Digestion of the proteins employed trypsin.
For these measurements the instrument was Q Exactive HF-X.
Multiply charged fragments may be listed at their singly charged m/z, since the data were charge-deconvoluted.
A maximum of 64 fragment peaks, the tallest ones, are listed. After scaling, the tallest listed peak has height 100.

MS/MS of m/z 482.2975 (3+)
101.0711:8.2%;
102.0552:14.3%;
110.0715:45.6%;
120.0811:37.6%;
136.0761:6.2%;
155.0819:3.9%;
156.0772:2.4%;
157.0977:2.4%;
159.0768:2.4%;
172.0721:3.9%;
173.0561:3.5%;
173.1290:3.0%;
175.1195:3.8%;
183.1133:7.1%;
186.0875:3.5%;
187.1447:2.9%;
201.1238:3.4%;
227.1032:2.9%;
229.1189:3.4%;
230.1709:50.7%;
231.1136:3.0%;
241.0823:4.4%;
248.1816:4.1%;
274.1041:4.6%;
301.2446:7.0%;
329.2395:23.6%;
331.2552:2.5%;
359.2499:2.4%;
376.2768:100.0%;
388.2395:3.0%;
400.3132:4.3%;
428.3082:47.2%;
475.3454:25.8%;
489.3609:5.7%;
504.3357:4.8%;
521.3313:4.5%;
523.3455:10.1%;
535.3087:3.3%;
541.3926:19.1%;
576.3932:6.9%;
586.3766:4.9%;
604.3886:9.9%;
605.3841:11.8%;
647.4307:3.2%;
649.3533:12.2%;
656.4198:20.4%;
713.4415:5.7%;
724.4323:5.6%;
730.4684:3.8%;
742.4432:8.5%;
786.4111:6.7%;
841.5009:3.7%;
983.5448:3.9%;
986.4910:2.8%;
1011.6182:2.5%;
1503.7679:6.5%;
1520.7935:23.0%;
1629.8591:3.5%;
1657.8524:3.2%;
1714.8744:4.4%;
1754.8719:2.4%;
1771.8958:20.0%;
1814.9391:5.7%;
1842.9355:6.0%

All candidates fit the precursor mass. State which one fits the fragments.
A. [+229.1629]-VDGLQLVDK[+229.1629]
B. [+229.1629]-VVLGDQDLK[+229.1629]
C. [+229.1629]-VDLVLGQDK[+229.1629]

Candidate B. Matched b and y ions: 3 for A, 8 for B and 3 for C.

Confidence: fairly confident
Fragment ions: {"101.0711": "immonium Q", "230.1709": "intact tag", "301.2446": "a1", "329.2395": "b1", "359.2499": "y1-NH3", "376.2768": "y1", "400.3132": "a2", "428.3082": "b2", "489.3609": "y2", "541.3926": "b3", "586.3766": "y3-H2O", "604.3886": "y3", "713.4415": "b5", "841.5009": "b6"}